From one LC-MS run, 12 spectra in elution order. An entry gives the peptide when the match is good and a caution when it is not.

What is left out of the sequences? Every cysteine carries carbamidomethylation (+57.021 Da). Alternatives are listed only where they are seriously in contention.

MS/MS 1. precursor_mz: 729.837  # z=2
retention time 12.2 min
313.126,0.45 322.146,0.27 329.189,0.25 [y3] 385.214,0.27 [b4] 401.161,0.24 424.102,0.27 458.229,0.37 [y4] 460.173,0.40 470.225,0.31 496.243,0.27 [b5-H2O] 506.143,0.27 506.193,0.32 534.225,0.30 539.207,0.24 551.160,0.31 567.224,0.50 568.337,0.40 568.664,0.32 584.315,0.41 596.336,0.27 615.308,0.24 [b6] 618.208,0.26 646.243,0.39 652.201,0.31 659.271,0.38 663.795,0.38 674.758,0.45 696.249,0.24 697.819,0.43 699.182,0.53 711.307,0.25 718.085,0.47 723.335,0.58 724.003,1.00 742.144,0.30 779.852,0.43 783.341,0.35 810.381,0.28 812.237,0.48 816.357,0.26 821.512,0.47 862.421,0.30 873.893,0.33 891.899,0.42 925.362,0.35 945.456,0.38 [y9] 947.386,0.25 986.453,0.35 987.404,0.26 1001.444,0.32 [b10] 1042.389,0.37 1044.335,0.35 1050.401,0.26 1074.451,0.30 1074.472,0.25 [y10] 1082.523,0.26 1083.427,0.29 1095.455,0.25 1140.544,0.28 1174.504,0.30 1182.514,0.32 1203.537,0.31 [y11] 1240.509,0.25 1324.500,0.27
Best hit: GVVEETSNNAEPGR
Confidence: 90%
Other possibilities: -
Explained intensity: 12%

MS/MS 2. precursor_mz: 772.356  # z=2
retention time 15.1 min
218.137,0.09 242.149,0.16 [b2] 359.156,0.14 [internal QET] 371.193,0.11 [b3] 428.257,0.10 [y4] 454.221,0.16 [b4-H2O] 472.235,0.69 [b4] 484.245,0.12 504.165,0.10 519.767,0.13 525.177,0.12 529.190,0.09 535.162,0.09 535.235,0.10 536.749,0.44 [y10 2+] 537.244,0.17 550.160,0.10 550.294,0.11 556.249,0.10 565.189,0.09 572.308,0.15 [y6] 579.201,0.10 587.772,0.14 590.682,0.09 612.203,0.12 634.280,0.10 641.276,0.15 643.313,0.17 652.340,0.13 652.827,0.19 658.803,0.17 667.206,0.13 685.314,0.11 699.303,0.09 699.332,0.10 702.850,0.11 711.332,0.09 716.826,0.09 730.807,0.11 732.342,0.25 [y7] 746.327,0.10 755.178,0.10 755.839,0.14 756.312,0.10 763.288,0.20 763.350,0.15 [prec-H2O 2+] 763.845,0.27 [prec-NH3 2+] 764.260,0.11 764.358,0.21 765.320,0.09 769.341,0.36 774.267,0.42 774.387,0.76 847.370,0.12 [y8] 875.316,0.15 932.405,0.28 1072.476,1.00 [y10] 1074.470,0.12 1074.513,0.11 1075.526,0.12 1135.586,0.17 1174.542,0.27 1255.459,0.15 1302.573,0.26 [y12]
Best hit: LQETPQDCSGGPVR
Confidence: 99%
Other possibilities: -
Explained intensity: 35%

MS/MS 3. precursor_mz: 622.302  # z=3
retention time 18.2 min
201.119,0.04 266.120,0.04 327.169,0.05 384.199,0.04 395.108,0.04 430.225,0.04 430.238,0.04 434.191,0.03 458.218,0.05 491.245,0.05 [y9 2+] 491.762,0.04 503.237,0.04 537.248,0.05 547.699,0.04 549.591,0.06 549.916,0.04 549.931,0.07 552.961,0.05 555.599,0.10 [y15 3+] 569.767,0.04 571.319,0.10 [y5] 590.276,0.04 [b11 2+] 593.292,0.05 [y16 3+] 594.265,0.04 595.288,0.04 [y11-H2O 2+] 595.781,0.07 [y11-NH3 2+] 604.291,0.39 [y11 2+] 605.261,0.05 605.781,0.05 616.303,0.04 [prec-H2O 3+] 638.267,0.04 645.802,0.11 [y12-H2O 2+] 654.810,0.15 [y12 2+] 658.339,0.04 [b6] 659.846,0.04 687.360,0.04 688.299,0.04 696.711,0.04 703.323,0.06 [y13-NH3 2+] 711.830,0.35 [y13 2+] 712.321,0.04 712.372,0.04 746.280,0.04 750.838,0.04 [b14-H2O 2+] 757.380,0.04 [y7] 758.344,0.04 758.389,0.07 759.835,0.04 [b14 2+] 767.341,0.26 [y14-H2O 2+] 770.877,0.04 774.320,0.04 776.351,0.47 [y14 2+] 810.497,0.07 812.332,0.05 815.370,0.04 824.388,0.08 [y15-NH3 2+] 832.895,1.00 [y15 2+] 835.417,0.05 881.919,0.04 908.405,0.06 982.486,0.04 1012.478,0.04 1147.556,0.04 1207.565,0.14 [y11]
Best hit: SILENTPESHADHSSLK
Confidence: 99%
Other possibilities: -
Explained intensity: 66%

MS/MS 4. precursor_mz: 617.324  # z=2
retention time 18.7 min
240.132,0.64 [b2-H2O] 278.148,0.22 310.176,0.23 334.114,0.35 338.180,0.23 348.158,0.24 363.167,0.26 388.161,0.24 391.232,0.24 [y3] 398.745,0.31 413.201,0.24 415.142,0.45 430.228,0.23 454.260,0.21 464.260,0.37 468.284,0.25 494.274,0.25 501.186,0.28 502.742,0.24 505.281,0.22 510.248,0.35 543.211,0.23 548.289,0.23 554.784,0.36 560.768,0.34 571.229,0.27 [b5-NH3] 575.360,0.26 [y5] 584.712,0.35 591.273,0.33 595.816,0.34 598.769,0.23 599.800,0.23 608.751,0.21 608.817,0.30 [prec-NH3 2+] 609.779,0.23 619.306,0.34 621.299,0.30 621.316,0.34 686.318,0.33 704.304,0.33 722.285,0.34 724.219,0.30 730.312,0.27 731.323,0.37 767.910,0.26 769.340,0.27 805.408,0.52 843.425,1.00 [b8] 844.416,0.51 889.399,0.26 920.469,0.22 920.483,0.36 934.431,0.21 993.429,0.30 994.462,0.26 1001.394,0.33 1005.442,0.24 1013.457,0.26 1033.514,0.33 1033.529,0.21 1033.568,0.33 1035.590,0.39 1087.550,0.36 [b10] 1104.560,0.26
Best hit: KETDNAAIIMK
Confidence: 90%
Other possibilities: -
Explained intensity: 16%

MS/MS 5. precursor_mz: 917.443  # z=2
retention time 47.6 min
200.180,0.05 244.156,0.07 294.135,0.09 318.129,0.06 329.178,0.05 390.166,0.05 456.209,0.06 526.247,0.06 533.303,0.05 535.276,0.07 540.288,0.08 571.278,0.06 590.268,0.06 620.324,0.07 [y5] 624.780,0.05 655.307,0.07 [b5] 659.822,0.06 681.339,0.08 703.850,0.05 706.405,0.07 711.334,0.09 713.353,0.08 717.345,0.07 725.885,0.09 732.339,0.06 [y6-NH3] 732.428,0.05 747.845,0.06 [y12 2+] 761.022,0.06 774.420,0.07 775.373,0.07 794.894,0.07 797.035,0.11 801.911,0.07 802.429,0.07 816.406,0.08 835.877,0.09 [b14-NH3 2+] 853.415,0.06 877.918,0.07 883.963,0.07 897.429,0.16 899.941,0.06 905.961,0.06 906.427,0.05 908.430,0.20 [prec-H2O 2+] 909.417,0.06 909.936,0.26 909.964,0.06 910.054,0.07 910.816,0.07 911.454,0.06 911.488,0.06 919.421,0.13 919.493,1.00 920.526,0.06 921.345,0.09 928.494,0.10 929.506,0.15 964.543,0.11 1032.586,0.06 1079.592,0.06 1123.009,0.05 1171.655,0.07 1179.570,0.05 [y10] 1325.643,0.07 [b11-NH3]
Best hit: EPIWETLSEEKEESK
Confidence: 60%
Other possibilities: -

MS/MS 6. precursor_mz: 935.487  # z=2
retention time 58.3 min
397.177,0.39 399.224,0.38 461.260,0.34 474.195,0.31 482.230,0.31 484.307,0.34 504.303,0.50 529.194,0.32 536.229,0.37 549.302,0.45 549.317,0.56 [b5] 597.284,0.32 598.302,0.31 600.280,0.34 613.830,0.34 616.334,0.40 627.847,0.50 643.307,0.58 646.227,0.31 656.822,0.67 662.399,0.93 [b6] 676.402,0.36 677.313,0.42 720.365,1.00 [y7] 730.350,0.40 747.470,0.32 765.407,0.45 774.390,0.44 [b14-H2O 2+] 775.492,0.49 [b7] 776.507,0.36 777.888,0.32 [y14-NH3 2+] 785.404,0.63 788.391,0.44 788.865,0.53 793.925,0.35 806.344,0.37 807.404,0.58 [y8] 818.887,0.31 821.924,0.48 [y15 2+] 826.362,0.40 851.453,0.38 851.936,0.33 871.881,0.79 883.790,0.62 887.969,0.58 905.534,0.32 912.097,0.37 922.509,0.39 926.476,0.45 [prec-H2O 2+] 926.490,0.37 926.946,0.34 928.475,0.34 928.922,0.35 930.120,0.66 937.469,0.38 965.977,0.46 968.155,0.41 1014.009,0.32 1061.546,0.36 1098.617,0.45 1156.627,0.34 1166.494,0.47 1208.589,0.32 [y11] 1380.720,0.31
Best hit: NLAIHLLQCSGATWASK
Confidence: 90%
Other possibilities: -
Explained intensity: 20%

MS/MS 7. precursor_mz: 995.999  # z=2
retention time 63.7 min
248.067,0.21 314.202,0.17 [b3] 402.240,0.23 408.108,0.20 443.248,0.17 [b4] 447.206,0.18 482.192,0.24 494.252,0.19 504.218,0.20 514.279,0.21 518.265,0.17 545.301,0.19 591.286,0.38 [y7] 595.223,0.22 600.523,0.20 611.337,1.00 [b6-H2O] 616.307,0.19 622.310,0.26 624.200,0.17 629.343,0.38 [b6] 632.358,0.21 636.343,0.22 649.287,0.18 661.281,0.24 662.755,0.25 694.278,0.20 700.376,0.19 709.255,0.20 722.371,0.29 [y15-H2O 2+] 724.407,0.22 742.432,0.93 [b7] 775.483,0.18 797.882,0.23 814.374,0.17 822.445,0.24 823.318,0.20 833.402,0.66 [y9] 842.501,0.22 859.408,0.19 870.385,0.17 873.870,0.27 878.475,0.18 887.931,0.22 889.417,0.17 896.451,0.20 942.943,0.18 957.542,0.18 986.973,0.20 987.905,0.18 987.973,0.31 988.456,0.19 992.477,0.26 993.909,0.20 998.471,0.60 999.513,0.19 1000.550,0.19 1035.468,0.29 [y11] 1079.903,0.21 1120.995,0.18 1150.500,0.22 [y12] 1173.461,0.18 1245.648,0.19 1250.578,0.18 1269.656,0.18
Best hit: TVLESVLVDDSELGGAGSSR
Confidence: 90%
Other possibilities: -
Explained intensity: 28%

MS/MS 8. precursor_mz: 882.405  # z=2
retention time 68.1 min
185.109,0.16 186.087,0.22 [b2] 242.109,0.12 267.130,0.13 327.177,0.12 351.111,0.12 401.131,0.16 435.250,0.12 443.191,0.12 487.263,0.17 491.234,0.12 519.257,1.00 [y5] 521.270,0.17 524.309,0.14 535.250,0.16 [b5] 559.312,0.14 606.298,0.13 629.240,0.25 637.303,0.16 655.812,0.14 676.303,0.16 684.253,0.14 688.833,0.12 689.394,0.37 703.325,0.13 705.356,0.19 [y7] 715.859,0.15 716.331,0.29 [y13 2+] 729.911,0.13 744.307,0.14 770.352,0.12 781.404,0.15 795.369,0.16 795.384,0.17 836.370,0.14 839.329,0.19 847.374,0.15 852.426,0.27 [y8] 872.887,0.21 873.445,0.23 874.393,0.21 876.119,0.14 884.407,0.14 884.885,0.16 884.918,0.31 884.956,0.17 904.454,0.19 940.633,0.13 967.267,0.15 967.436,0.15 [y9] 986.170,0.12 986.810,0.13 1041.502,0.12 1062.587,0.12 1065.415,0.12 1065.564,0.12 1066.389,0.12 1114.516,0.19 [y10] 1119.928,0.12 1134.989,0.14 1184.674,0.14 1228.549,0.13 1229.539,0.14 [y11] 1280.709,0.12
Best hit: GQFTTDFDFSVPGSMK
Confidence: 99%
Other possibilities: -
Explained intensity: 24%

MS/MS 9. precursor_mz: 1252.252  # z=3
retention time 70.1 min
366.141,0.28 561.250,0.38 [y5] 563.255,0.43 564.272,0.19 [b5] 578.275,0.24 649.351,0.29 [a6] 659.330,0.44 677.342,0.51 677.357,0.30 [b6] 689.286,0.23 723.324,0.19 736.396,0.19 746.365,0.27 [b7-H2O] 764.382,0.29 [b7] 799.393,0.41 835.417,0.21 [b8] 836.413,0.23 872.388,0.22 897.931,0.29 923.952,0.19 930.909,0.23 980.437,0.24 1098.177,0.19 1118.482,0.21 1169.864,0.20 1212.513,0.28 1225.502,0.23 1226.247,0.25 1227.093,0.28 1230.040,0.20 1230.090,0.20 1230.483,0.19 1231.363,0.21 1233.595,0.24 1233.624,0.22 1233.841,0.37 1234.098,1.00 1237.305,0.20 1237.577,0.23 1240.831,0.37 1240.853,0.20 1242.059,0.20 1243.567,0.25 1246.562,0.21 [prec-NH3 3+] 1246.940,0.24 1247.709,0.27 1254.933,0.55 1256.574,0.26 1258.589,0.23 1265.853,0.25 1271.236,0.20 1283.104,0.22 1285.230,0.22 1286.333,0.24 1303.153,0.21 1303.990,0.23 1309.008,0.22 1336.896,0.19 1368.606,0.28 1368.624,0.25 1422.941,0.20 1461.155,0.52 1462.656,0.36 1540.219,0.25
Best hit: FTVDTISAGQGDVMVFVEDPEGNKEEAQVTPDSDK
Confidence: 60%
Other possibilities: -

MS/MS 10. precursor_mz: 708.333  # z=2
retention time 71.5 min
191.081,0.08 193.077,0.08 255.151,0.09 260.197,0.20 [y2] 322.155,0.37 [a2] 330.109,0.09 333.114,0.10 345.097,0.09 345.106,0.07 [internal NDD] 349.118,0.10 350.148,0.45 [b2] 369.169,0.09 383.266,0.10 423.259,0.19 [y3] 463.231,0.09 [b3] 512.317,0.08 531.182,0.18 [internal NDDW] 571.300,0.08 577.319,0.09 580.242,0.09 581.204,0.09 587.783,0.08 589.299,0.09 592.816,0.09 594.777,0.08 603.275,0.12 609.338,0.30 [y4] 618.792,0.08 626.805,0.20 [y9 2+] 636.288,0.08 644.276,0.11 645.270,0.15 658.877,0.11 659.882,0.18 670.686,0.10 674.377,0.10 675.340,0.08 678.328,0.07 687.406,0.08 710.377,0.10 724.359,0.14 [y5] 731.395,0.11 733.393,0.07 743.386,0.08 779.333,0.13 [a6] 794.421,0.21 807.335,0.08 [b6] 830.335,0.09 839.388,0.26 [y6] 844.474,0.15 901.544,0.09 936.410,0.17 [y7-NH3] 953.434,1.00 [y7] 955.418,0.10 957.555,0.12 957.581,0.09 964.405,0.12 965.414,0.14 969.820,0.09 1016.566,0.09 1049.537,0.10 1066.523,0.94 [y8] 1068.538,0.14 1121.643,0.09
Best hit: YWLNDDWYLK
Confidence: 99%
Other possibilities: -
Explained intensity: 50%

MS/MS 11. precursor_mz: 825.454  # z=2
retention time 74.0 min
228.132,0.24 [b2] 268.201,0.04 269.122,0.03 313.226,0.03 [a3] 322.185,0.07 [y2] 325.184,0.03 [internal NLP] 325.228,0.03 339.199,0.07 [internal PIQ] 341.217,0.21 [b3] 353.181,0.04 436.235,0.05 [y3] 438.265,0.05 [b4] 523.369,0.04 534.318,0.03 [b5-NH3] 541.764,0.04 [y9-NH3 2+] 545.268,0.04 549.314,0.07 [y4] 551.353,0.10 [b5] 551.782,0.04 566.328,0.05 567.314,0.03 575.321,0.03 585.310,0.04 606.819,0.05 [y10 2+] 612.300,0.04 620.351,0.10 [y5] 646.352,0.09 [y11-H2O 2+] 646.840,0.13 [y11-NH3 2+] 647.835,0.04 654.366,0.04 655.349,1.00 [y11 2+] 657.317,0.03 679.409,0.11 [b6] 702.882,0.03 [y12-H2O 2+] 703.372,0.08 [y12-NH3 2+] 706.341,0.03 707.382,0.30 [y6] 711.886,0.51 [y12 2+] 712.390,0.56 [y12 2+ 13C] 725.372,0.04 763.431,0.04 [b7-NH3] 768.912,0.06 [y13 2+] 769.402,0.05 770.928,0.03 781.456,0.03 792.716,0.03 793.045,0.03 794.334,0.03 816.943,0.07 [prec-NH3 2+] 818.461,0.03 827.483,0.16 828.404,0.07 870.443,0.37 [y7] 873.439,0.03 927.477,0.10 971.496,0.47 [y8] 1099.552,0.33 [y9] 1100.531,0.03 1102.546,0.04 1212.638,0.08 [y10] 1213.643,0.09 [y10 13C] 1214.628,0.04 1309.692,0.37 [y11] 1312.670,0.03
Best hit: INLPIQTYSALNFR
Confidence: 99%
Other possibilities: -
Explained intensity: 81%

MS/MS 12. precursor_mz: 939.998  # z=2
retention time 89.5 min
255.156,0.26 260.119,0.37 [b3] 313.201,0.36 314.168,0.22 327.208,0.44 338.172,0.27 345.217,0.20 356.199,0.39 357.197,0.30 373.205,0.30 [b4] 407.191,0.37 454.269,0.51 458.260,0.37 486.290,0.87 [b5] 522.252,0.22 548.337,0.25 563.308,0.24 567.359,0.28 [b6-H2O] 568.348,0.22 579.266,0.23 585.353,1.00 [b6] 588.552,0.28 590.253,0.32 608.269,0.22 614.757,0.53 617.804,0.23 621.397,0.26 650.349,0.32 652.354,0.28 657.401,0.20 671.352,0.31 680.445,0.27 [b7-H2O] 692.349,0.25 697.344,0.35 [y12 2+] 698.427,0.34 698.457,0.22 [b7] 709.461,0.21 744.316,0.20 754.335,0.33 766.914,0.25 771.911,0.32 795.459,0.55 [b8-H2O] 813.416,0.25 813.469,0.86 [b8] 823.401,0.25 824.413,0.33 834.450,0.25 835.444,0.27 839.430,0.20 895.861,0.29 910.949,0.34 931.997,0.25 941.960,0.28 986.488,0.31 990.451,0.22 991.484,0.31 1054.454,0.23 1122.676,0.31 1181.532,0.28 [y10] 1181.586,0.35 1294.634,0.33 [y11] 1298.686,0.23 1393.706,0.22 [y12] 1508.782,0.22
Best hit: TGTIIVIDMLMENISTK
Confidence: 90%
Other possibilities: -
Explained intensity: 29%

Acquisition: Origin (species): Homo sapiens. Sample conditions: material: esophagogastric junction tissue. Protein digestion was performed with trypsin. Which instrument? autoflex.